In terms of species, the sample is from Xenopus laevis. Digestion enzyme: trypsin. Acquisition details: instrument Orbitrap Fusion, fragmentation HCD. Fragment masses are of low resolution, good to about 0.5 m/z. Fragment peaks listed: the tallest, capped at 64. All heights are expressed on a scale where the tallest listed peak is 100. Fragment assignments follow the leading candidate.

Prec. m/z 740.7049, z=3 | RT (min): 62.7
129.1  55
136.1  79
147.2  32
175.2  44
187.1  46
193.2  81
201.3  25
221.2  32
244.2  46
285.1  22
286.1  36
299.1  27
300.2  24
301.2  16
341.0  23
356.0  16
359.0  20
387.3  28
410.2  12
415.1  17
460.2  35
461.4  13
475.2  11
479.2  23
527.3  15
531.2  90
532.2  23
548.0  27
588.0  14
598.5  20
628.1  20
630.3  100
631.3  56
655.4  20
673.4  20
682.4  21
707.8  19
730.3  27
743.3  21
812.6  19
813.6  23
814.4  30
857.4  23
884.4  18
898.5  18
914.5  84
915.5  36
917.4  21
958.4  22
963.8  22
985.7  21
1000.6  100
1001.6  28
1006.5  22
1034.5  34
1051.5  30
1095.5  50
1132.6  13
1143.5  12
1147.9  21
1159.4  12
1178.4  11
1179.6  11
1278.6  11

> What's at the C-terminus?
Arginine, written R.

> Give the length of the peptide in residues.
23 residues in total.

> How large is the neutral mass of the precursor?
2219.093 Da, obtained as 3 × (m/z − 1.00728).

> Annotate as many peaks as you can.
ion	m/z
y1	175.2
y4	460.2
y5	531.2
y6	630.3
y7	743.3
y8	857.4
y9	914.5
y10	985.7
y17++	814.4
y21++	1000.6
b2	221.2
b10	1034.5
b12	1178.4
b15++	682.4
b15-H2O++	673.4
a2	193.2
a10	1006.5
Y immonium	136.1
y5 isotope	532.2
y9 isotope	915.5

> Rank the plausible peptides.
GYGDSLDRGIGSGAGNLVAGIDR, almost certain, 99%

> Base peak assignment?
You are looking at y21++ at m/z 1000.6, which corresponds to the last 21 residues (GDSLDRGIGSGAGNLVAGIDR), charge 2+.